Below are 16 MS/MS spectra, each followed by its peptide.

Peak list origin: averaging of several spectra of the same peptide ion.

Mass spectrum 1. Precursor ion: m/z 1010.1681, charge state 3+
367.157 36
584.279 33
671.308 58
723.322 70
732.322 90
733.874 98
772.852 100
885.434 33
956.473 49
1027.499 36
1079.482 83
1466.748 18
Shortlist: {"EPAAPAADQVEPADTVPTAGLAATISDFFR": "probable"}
Calculated mass: 3027.4825 Da
Fragment ions:
y4	584.279
y5	671.308
b8	723.322
y14++	733.874
y7	885.434
y8	956.473
y9	1027.499
b11	1079.482
y14	1466.748

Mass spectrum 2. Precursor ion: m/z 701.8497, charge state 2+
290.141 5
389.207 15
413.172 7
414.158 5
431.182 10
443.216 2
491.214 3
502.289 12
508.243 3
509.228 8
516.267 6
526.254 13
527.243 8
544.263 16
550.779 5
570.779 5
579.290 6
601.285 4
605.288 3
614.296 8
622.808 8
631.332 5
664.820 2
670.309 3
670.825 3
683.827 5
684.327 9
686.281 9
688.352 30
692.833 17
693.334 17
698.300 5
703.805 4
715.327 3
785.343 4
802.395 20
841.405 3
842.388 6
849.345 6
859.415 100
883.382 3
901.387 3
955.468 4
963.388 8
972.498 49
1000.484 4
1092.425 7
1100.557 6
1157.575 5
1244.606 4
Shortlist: {"GTSGQLGNGEIVDR": "secure"}
Calculated mass: 1401.6848 Da
Fragment ions:
y2	290.141
y3	389.207
b5-H2O	413.172
b5-NH3	414.158
b5	431.182
y4	502.289
a6	516.267
b6-H2O	526.254
b6-NH3	527.243
b6	544.263
y10++	550.779
y11-NH3++	570.779
y11++	579.290
b7	601.285
y12++	622.808
y5	631.332
y13-NH3++	664.820
y6	688.352
parent-H2O++	692.833
parent-H2O++ isotope	693.334
b8-NH3	698.300
b8	715.327
y7	802.395
y8-H2O	841.405
y8-NH3	842.388
y8	859.415
b10-H2O	883.382
b10	901.387
y9-NH3	955.468
y9	972.498
y10	1100.557
y11	1157.575
y12	1244.606

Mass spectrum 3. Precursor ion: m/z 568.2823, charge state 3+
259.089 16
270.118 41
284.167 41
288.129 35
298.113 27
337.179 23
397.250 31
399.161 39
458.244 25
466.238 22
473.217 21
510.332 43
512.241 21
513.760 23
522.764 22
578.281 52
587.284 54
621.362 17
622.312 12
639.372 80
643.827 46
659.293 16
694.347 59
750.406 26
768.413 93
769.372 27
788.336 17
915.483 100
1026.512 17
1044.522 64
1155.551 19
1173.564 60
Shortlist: {"EWTLEEFEELIHK": "secure"}
Calculated mass: 1701.8250 Da
Fragment ions:
int. EE	259.089
y2	284.167
a2	288.129
b2-H2O	298.113
y3	397.250
b3-H2O	399.161
y7++	458.244
int. TLEE	473.217
y4	510.332
b4-H2O	512.241
y8-H2O++	513.760
y8++	522.764
y9-H2O++	578.281
y9++	587.284
y5-H2O	621.362
y5	639.372
y10++	643.827
b5	659.293
y11++	694.347
y6-H2O	750.406
y6	768.413
b6	788.336
y7	915.483
y8-H2O	1026.512
y8	1044.522
y9-H2O	1155.551
y9	1173.564

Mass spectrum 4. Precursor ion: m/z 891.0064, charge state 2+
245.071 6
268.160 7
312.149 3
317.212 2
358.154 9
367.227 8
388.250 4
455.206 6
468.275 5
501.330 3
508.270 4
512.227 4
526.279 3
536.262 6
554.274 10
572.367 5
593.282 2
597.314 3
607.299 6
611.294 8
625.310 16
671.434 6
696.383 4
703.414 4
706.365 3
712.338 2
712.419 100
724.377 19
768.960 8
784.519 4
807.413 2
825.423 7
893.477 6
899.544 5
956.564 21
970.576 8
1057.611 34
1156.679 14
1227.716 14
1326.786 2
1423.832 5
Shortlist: {"EDIPVAVTGDIVALAGLK": "secure"}
Calculated mass: 1779.9982 Da
Fragment ions:
b2	245.071
int. PVA	268.160
y3	317.212
b3	358.154
int. PVAV	367.227
y4	388.250
b4	455.206
int. PVAVT	468.275
y5	501.330
a5	526.279
b5-H2O	536.262
b5	554.274
y6	572.367
a6	597.314
b6-H2O	607.299
b6	625.310
y7	671.434
a7	696.383
y15-H2O++	703.414
b7-H2O	706.365
y15++	712.419
b7	724.377
y16++	768.960
y8	784.519
b8-H2O	807.413
b8	825.423
y9	899.544
y10	956.564
y11	1057.611
y12	1156.679
y13	1227.716
y14	1326.786
y15	1423.832

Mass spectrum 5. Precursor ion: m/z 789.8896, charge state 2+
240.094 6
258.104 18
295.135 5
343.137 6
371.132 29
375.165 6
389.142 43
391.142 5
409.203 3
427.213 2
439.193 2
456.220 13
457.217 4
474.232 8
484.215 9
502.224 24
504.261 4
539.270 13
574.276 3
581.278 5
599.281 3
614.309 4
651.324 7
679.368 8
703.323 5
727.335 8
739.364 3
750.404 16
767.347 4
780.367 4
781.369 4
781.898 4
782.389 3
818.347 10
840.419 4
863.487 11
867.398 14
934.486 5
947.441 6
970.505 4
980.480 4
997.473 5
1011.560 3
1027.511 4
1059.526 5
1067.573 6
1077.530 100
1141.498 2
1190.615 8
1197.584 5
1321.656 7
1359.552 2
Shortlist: {"EQMIPLSEFEDKL": "secure"}
Calculated mass: 1577.7647 Da
Fragment ions:
b2-H2O	240.094
b2	258.104
b3-H2O	371.132
b3	389.142
int. PLSE	427.213
a4	474.232
b4-H2O	484.215
b4	502.224
y4	504.261
y9++	539.270
int. PLSEF	574.276
b5	599.281
y5	651.324
int. PLSEFE	703.323
y6	780.367
parent-NH3++	781.369
y7	867.398
y8	980.480
y9-H2O	1059.526
y9	1077.530
y10	1190.615
y11	1321.656

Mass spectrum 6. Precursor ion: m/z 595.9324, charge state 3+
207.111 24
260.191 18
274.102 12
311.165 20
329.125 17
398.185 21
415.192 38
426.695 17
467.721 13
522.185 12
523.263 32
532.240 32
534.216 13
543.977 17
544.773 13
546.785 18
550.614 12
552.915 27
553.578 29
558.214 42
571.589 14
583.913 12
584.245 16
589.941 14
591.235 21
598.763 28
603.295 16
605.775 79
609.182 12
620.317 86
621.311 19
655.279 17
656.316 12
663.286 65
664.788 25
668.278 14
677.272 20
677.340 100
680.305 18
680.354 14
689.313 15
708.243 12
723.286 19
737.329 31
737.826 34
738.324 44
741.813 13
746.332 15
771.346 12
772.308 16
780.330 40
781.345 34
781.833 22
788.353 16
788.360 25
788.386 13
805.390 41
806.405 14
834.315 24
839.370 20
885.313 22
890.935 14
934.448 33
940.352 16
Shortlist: {"EPSFDFEEQGPPHNR": "secure"}
Calculated mass: 1784.7754 Da
Fragment ions:
y8++	467.721
y4	523.263
y9++	532.240
int. FEEQ	534.216
y14+++	552.915
b5-H2O	558.214
y5-NH3	603.295
y10++	605.775
y5	620.317
y5 isotope	621.311
y11++	663.286
y6	677.340
b6	723.286
y13++	780.330
y7-NH3	788.360
y7	805.390
y7 isotope	806.405
b7-H2O	834.315
y8	934.448

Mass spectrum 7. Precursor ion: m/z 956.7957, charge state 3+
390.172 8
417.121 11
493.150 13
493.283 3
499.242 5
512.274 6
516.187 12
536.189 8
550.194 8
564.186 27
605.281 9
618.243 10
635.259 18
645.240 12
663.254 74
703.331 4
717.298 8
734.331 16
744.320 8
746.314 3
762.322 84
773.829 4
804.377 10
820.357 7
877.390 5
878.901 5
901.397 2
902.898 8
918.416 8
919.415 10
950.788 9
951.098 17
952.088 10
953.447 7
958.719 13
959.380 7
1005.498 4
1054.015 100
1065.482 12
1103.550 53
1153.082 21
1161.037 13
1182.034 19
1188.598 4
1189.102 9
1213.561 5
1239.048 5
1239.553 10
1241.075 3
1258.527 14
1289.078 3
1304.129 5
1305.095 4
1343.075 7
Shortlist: {"FDDDAVVPVGENDVLHDQAYVLFYK": "probable"}
Calculated mass: 2867.3654 Da
Fragment ions:
int. DDDA	417.121
b4	493.150
a5	536.189
b5	564.186
a6	635.259
b6-H2O	645.240
b6	663.254
a7	734.331
b7	762.322
parent-H2O+++	950.788
y17++	1005.498
y18++	1054.015
y19++	1103.550
y20++	1153.082
y21++	1188.598
y21++ isotope	1189.102

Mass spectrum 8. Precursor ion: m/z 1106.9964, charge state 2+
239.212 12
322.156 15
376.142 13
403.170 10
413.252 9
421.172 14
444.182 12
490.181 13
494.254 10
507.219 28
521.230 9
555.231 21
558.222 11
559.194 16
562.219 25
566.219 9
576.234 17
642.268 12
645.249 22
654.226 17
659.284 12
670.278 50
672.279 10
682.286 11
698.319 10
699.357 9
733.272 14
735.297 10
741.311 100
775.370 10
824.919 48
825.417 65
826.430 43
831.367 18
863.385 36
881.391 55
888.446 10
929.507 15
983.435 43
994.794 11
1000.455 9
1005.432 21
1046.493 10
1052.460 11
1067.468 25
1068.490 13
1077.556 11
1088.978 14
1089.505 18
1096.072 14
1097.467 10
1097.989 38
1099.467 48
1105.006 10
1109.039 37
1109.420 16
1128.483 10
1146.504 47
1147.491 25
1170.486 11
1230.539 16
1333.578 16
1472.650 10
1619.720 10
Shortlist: {"FGNTSSSSLWYELAYC[Carbamidomethyl]EAK": "probable"}
Calculated mass: 2211.9783 Da
Fragment ions:
b5-NH3	490.181
b5	507.219
b6-H2O	576.234
y5	670.278
y6	741.311
b9-H2O	863.385
b9	881.391
y8	983.435
b10	1067.468
parent-H2O++	1097.989
y9-H2O	1128.483
y9	1146.504
y9 isotope	1147.491
b11	1230.539
b13	1472.650
y13	1619.720

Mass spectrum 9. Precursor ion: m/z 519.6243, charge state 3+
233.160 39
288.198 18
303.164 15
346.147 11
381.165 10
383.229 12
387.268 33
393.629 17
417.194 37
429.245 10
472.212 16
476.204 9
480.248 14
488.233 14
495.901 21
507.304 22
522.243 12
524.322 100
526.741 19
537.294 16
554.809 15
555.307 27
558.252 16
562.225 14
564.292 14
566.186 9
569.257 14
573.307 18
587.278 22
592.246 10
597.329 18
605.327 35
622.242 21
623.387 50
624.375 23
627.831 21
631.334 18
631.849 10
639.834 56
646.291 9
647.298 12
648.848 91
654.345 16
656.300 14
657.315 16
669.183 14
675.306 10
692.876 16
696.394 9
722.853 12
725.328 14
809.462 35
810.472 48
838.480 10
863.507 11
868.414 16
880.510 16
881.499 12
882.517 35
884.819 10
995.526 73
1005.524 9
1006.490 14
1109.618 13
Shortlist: {"FLSTLDAWVHVLR": "secure"}
Calculated mass: 1555.8511 Da
Fragment ions:
a2	233.160
y2	288.198
y3	387.268
int. STLD	417.194
int. DAWV	472.212
y4-NH3	507.304
y4	524.322
y9++	554.809
y10++	605.327
y5	623.387
y11-H2O++	639.834
y11++	648.848
y12-H2O++	696.394
y6	809.462
y7	880.510
y7 isotope	881.499
y8	995.526

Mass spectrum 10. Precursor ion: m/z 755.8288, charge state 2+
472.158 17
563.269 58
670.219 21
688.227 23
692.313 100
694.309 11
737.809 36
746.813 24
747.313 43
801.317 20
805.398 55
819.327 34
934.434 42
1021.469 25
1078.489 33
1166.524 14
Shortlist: {"EDTSGSEIEGGQSSK": "probable"}
Calculated mass: 1509.6431 Da
Fragment ions:
b5-H2O	472.158
y6	563.269
b7-H2O	688.227
y7	692.313
parent-H2O++	746.813
parent-NH3++	747.313
b8-H2O	801.317
y8	805.398
b8	819.327
y9	934.434
y10	1021.469
y11	1078.489

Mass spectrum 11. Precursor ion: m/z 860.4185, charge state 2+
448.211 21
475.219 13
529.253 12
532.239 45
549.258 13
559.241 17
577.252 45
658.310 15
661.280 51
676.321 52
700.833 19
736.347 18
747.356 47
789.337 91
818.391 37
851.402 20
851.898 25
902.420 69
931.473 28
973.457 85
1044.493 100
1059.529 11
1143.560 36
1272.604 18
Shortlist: {"FTAQEVAALQEGGNER": "secure"}
Calculated mass: 1718.8224 Da
Fragment ions:
b4	448.211
y4	475.219
y5	532.239
a5	549.258
b5-H2O	559.241
b5	577.252
b6-H2O	658.310
y6	661.280
b6	676.321
y13++	700.833
y14++	736.347
b7	747.356
y7	789.337
b8	818.391
parent-H2O++	851.402
parent-NH3++	851.898
y8	902.420
b9	931.473
y9	973.457
y10	1044.493
b10	1059.529
y11	1143.560
y12	1272.604

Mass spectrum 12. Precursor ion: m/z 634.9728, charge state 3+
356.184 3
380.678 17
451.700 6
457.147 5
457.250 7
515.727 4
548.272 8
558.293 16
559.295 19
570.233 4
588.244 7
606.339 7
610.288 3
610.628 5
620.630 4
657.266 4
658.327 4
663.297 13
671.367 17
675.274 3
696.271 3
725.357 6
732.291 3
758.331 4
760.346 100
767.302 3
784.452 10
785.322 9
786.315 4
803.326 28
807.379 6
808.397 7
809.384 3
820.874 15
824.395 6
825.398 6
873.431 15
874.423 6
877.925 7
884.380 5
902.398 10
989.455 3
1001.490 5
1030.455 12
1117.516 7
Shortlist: {"ETDELSGAVQLPDSSAAGR": "secure"}
Calculated mass: 1901.8967 Da
Fragment ions:
int. GAVQ	356.184
y8++	380.678
b4-H2O	457.147
y6	548.272
b5-H2O	570.233
b5	588.244
b6-H2O	657.266
y14++	658.327
y7	663.297
b6	675.274
b7	732.291
y8	760.346
b8-H2O	785.322
b8-H2O isotope	786.315
b8	803.326
y9	873.431
y9 isotope	874.423
b9-H2O	884.380
b9	902.398
y10	1001.490
b10	1030.455

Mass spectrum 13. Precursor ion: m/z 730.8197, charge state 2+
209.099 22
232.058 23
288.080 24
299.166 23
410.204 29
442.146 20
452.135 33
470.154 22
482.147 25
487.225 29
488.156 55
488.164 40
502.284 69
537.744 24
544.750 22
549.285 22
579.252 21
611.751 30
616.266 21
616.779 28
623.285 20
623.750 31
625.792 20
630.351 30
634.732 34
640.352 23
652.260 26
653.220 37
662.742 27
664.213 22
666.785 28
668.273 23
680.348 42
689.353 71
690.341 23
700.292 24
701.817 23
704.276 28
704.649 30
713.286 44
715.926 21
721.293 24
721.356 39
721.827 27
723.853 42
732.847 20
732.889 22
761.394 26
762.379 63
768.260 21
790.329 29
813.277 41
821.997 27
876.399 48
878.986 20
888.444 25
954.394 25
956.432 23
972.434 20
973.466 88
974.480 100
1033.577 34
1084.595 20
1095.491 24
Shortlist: {"EAGDDPDMQDVLR": "secure"}
Calculated mass: 1459.6249 Da
Fragment ions:
int. GDD	288.080
b5-H2O	470.154
y8++	487.225
b5	488.164
y4	502.284
y9++	544.750
y5	630.351
parent-H2O++	721.827
y6	761.394
b8-H2O	813.277
y7	876.399
y8-NH3	956.432
y8	973.466
y8 isotope	974.480

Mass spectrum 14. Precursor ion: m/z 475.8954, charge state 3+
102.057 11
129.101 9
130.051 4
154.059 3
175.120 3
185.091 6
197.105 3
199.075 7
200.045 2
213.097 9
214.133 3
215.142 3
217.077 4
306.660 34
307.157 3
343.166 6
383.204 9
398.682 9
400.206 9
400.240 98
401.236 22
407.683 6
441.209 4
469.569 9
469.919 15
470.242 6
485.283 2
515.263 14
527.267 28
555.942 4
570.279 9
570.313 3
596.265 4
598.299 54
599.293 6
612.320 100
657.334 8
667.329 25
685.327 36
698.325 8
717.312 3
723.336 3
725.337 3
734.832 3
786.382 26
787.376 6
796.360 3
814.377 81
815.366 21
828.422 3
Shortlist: {"GRPSEASEPDPGAR": "secure"}
Calculated mass: 1424.6644 Da
Fragment ions:
immonium E	102.057
y1	175.120
int. PS	185.091
b2-NH3	197.105
b2	214.133
y6++	306.660
y6++ isotope	307.157
b7++	343.166
y4-NH3	383.204
b8-H2O++	398.682
y4	400.240
y4 isotope	401.236
b8++	407.683
y9-H2O++	441.209
parent-NH3+++	470.242
y5	515.263
b5	527.267
a6	570.313
b6	598.299
b6 isotope	599.293
y6	612.320
a7	657.334
b7-H2O	667.329
b7	685.327
y7-H2O	723.336
a8	786.382
a8 isotope	787.376
b8-H2O	796.360
b8	814.377
y8	828.422

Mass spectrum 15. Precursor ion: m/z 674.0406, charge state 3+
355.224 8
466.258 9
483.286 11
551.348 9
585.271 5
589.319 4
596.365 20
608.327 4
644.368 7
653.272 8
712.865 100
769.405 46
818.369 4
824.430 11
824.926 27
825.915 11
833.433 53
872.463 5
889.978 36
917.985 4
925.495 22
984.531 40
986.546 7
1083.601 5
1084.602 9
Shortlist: {"GLALQLPDEVPDKNEIIR": "probable"}
Calculated mass: 2019.1001 Da
Fragment ions:
b4	355.224
b5-NH3	466.258
b5	483.286
b6	596.365
y5	644.368
int. PDEVPD	653.272
y12++	712.865
y13++	769.405
y14-H2O++	824.430
y14-NH3++	824.926
y14++	833.433
y15++	889.978
y16++	925.495
y8	984.531
y9	1083.601

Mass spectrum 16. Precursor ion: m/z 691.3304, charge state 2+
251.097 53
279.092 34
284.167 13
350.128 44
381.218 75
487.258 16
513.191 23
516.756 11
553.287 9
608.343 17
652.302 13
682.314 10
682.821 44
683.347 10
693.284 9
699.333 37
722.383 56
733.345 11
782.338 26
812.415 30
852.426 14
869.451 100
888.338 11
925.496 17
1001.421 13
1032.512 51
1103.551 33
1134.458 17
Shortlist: {"DYAYFNNIPHK": "secure"}
Calculated mass: 1380.6463 Da
Fragment ions:
a2	251.097
b2	279.092
y2	284.167
b3	350.128
y3	381.218
b4	513.191
y8++	516.756
y5	608.343
parent-H2O++	682.314
y6	722.383
y7-NH3	852.426
y7	869.451
b7	888.338
b8	1001.421
y8	1032.512
y9	1103.551

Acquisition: Sample origin: Zea mays. Acquired with CID fragmentation.